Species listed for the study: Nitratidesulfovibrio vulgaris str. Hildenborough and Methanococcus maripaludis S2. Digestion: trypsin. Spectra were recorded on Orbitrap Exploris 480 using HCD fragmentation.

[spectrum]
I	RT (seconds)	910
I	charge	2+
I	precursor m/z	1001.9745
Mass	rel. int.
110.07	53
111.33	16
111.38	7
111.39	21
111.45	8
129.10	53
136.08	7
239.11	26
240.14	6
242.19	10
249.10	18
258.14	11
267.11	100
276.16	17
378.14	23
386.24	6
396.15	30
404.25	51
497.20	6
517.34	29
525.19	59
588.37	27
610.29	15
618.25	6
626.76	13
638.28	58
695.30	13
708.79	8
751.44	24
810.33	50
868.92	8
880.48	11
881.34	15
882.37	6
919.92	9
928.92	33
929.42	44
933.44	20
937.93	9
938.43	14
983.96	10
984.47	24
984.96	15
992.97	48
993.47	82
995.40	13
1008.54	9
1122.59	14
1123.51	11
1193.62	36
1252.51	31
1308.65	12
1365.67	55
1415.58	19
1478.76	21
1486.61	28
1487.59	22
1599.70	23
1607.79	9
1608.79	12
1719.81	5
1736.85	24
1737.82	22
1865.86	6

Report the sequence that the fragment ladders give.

With a charge of 2+, the precursor at m/z 1001.9745 amounts to 2001.934 Da as a neutral molecule.

Reading the y ions from the C-terminus, with water plus a proton (19.018) as the start:
y2 276.16: +257.14 = a gap (could be E + K, or R + T, in either order)
y3 404.25: +128.09 = K
y4 517.34: +113.09 = L/I
y5 588.37: +71.03 = A
y6 751.44: +163.07 = Y
y7 880.48: +129.04 = E
y8 1008.54: +128.06 = Q
y9 1122.59: +114.05 = N
y10 1193.62: +71.03 = A
y11 1308.65: +115.03 = D
y12 1365.67: +57.02 = G
y13 1478.76: +113.09 = L/I
y14 1607.79: +129.03 = E
y15 1736.85: +129.06 = E
From the end of the y ladder to the whole peptide (MH+): 266.09 = a gap (could be C + Y, or E + H, in either order)

b ladder as read from the N-terminus, with a proton (1.007) as the base:
b2 267.11: +266.10 = a gap (could be E + H, in either order)
b3 396.15: +129.04 = E
b4 525.19: +129.04 = E
b5 638.28: +113.09 = L/I
b6 695.30: +57.02 = G
b7 810.33: +115.03 = D
b9 995.40: +185.07 = a gap (could be A + N, or G + Q, in either order)
b11 1252.51: +257.11 = a gap (could be A + W, or E + Q, in either order)
b12 1415.58: +163.07 = Y
b13 1486.61: +71.03 = A
b14 1599.70: +113.09 = L/I
Delta mass, final b ion to full peptide (MH+ minus water): 385.23 = a gap that this step does not resolve

Sequence with mass gaps: [266.10]EELGDANQEYALK[257.14]. Mass does not tell L from I, so L stands for either.

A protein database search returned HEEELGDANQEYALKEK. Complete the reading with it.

HE weighs 266.102, for the gap of 266.10.
EK weighs 257.138, for the gap of 257.14.
Peptide mass: 2001.928 Da (calculated).

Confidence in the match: 0.99
Annotated peaks: 110.07 imm. H; 129.10 y1-H2O; 136.08 imm. Y; 239.11 a2; 242.19 internal-LK; 249.10 b2-H2O; 258.14 y2-H2O; 267.11 b2; 276.16 y2; 378.14 b3-H2O; 386.24 y3-H2O; 396.15 b3; 404.25 y3; 497.20 a4; 517.34 y4; 525.19 b4; 588.37 y5; 610.29 a5; 618.25 b11-NH3^2; 626.76 b11^2; 638.28 b5; 695.30 b6; 751.44 y6; 810.33 b7; 868.92 y15^2; 880.48 y7; 919.92 b16-H2O^2; 928.92 b16^2; 929.42 b16^2+i; 933.44 y16^2; 992.97 p-H2O^2; 993.47 p-NH3^2; 995.40 b9; 1008.54 y8; 1122.59 y9; 1193.62 y10; 1252.51 b11; 1308.65 y11; 1365.67 y12; 1415.58 b12; 1478.76 y13; 1486.61 b13; 1599.70 b14; 1607.79 y14; 1608.79 y14+i; 1719.81 y15-NH3; 1736.85 y15